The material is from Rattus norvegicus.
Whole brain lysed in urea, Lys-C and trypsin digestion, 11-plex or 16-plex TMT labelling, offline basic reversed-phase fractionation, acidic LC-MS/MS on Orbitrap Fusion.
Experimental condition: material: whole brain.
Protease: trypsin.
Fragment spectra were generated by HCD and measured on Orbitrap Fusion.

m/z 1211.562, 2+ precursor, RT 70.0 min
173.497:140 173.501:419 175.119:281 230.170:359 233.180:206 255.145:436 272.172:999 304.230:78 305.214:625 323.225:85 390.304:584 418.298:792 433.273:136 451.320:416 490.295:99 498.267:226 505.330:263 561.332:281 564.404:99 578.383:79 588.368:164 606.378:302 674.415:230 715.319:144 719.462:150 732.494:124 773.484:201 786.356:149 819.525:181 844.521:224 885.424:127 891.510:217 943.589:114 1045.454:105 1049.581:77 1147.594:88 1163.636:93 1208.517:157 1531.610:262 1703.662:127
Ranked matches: {"(tmtpro)-ISTLGDC(cam)YYC(cam)VAGC(cam)PEPR": "99%"}
PTMs: a TMTpro tag on the N-terminus, carbamidomethylation on C7, carbamidomethylation on C10 and carbamidomethylation on C14
Monoisotopic mass: 2421.1088 Da
Bond coverage: 13 of 17
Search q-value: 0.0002
Observed mass: 2421.109 Da
Marked peaks: 272.17 [y2] | 418.30 [b1] | 305.21 [whole tag] | 390.30 [a1] | 255.15 [y2-NH3] | 606.38 [b3] | 175.12 [y1] | 505.33 [b2] | 1531.61 [y12] | 498.27 [y4] | 891.51 [b6] | 588.37 [b3-H2O] | 1208.52 [y10] | 719.46 [b4] | 786.36 [y7] | 715.32 [y6] | 1703.66 [y14] | 885.42 [y8] | 1045.45 [y9] | 578.38 [a3]